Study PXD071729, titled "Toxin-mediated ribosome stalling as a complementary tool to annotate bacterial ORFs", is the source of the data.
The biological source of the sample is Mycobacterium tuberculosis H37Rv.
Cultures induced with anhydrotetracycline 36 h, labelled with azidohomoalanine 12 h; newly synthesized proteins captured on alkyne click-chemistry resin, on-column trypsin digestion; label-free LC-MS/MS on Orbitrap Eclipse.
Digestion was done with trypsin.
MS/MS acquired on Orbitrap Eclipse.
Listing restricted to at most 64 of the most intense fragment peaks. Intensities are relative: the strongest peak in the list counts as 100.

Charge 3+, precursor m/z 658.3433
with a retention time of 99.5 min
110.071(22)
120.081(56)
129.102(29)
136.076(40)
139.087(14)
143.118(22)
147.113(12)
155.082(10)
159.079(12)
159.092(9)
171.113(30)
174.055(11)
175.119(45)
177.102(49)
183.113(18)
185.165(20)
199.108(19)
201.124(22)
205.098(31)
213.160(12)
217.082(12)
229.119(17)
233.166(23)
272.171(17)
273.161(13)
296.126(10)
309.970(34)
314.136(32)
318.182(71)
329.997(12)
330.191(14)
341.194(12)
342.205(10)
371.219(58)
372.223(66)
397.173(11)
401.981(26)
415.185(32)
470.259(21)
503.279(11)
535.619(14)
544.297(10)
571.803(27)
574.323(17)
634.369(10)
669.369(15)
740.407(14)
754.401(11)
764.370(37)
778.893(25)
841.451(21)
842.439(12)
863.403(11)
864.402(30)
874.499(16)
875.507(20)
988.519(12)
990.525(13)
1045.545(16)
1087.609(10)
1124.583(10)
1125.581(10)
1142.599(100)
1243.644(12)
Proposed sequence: GFIVPTDTPGFTANTIGHK
Probability correct: 99%
Modified residues: none
Cleavages seen: 12 of 18
Protein: Acyl-CoA dehydrogenase FadE7 (fadE7, P95208)
Location: 195-213
Observed mass: 1972.008 Da
Residues whose order the peaks leave open: G1-F2, P5-D7, N14-I16, G17-H18
Peak labels:
| m/z | ion |
|---|---|
| 147.113 | y1 |
| 341.194 | y3 |
| 669.369 | y6 |
| 740.407 | y7 |
| 841.451 | y8 |
| 988.519 | y9 |
| 1045.545 | y10 |
| 1142.599 | y11 |
| 571.803 | y11(2+) |
| 1243.644 | y12 |
| 778.893 | y15(2+) |
| 205.098 | b2 |
| 318.182 | b3 |
| 129.102 | y1-H2O |
| 1124.583 | y11-H2O |
| 1125.581 | y11-NH3 |
| 177.102 | a2 |
| 296.126 | internal PTD-H2O |
| 314.136 | internal PTD |
| 415.185 | internal PTDT |
| 110.071 | imm. H |
| 120.081 | imm. F |